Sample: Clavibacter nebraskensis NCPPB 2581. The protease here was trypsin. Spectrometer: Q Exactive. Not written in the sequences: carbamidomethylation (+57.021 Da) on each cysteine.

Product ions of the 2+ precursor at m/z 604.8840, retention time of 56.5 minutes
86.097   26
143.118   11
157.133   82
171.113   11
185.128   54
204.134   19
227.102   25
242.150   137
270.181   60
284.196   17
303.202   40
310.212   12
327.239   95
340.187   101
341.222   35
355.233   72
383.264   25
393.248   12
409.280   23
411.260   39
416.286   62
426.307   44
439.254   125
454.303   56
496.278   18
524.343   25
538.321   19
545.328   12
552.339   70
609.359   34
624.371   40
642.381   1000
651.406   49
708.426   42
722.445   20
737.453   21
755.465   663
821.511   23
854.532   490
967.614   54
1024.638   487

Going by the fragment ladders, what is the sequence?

Precursor: m/z 604.8840; charge: 2+; neutral mass: 1207.753 Da.

In the y series, reading runs from the C-terminus and begins at water plus a proton (19.018):
y2 204.134: +185.116 = a gap that could be G + K
y3 303.202: +99.068 = V
y4 416.286: +113.084 = L/I
y5 545.328: +129.042 = E
y6 642.381: +97.053 = P
y7 755.465: +113.084 = L/I
y8 854.532: +99.067 = V
y9 967.614: +113.082 = L/I
y10 1024.638: +57.024 = G
Last y ion to MH+: 184.12 = a gap that could be A + L/I

b series from the N-terminal end, starting value H+ (1.007):
b2 185.128: +184.121 = a gap that could be A + L/I
b3 242.150: +57.022 = G
b4 355.233: +113.083 = L/I
b5 454.303: +99.070 = V

Combined: <184.121>GLVLPELV<185.116>. These steps give only the mass of each gap. Leu and Ile weigh the same, so both are written L.

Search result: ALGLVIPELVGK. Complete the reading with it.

AL weighs 184.121, for the gap of 184.121.
GK weighs 185.116, for the gap of 185.116.
Total: 1207.754 Da calculated, 1207.753 Da from the precursor.

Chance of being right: 99%
Fragment assignments: 86.10 imm. L/I, 143.12 int. LG-CO, 157.13 a2, 171.11 int. LG, 185.13 b2, 204.13 y2, 227.10 int. PE, 242.15 b3, 270.18 int. GLV, 284.20 int. LGL, 303.20 y3, 310.21 int. VIP, 327.24 a4, 340.19 int. IPE, 355.23 b4, 383.26 int. LGLV, 416.29 y4, 426.31 a5, 439.25 int. VIPE, 454.30 b5, 496.28 int. PELVG, 545.33 y5, 624.37 y6-H2O, 642.38 y6, 737.45 y7-H2O, 755.47 y7, 854.53 y8, 967.61 y9, 1024.64 y10